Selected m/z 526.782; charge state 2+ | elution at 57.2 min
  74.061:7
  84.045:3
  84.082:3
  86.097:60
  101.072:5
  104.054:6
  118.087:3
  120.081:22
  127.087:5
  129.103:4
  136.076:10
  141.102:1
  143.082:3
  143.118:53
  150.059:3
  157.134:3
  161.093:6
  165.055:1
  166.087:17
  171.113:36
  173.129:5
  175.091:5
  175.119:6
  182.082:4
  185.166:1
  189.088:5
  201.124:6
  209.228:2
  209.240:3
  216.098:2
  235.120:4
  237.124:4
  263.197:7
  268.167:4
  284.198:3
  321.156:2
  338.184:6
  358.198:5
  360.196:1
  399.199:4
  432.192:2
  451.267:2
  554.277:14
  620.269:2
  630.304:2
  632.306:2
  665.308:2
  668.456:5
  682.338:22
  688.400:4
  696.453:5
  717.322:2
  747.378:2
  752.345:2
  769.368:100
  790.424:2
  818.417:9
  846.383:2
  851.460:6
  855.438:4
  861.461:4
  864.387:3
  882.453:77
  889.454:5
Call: AVISQCIYR
Certainty: high
Runners-up: none in contention
PTMs: none
Calculated mass: 1051.5485 Da
Cleavages seen: 7 of 8
Species: Homo sapiens
Precursor neutral mass: 1051.549 Da
Peaks accounted for: Q-NH3 immonium (84.045) | L/I immonium (86.097) | Q immonium (101.072) | Y immonium (136.076) | a2 (143.118) | b2 (171.113) | internal IS-CO (173.129) | y1 (175.119) | internal IS (201.124) | internal SQ (216.098) | b3 (284.198) | y2-NH3 (321.156) | y2 (338.184) | internal ISQC (432.192) | y3 (451.267) | y4 (554.277) | y5-NH3 (665.308) | y5 (682.338) | y6-NH3 (752.345) | y6 (769.368) | y7 (882.453)

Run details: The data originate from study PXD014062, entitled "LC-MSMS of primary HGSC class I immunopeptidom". The sample derives from Homo sapiens. The sample: material: ovarian tumor tissue; clinical group: high-grade serous ovarian carcinoma; extract: MHC class I immunoprecipitated peptides (W6/32). Sample preparation did not include digestion with a protease. Recorded on Q Exactive HF.